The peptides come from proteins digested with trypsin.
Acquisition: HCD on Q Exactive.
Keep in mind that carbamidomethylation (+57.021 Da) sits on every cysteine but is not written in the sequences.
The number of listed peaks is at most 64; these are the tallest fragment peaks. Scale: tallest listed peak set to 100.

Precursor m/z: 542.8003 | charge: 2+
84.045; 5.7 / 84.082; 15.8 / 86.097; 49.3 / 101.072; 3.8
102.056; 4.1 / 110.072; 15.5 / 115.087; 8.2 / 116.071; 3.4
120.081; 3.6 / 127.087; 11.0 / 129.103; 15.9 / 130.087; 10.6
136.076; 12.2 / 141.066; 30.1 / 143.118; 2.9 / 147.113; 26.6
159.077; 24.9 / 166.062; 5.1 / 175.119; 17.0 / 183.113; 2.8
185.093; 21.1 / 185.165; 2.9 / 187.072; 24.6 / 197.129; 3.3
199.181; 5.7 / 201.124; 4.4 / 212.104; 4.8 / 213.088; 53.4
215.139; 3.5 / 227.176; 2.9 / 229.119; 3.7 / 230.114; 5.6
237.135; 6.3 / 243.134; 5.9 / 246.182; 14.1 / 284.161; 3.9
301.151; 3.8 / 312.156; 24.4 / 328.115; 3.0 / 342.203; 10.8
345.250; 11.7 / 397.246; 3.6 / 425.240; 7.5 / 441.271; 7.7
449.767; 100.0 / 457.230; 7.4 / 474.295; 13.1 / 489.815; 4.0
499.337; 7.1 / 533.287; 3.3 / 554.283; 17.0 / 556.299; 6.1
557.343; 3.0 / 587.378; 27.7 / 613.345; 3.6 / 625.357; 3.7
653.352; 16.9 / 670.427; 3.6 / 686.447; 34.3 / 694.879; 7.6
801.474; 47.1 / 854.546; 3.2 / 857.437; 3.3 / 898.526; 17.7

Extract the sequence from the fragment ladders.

The precursor m/z of 542.8003 at charge 2+ translates to a neutral mass of 1083.586 Da.

Start at 19.018 (water plus a proton) and follow the y series from the C-terminus:
y1 147.113: +128.095 = K
y2 246.182: +99.069 = V
y3 345.250: +99.068 = V
y4 474.295: +129.045 = E
y5 587.378: +113.083 = L/I
y6 686.447: +99.069 = V
y7 801.474: +115.027 = D
y8 898.526: +97.052 = P
End of the y ladder to MH+: 186.07 = maybe W, or A + D, or E + G; order not shown

So far the sequence reads [gap 186.07]PDVLEVVK, with masses in place of the unread parts. I and L are not distinguished.

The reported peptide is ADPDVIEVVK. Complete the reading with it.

AD weighs 186.064, for the gap of 186.07.
Total: 1083.581 Da calculated, 1083.586 Da from the precursor.

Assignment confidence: confident
What each peak is:
| m/z | ion |
|---|---|
| 147.11 | y1 |
| 246.18 | y2 |
| 345.25 | y3 |
| 474.30 | y4 |
| 587.38 | y5 |
| 686.45 | y6 |
| 801.47 | y7 |
| 898.53 | y8 |
| 449.77 | y8^2 |
| 187.07 | b2 |
| 129.10 | y1-H2O |
| 130.09 | y1-NH3 |
| 159.08 | a2 |
| 185.09 | internal-DP-CO |
| 201.12 | internal-EV-CO |
| 213.09 | internal-DP |
| 215.14 | internal-IE-CO |
| 229.12 | internal-EV |
| 243.13 | internal-IE |
| 312.16 | internal-PDV |
| 328.12 | internal-DPD |
| 342.20 | internal-VIE |
| 425.24 | internal-PDVI |
| 441.27 | internal-VIEV |
| 457.23 | internal-DVIE |
| 554.28 | internal-PDVIE |
| 653.35 | internal-PDVIEV |
| 84.05 | imm(E-H2O) |
| 84.08 | imm(K-NH3) |
| 86.10 | imm(L/I) |
| 102.06 | imm(E) |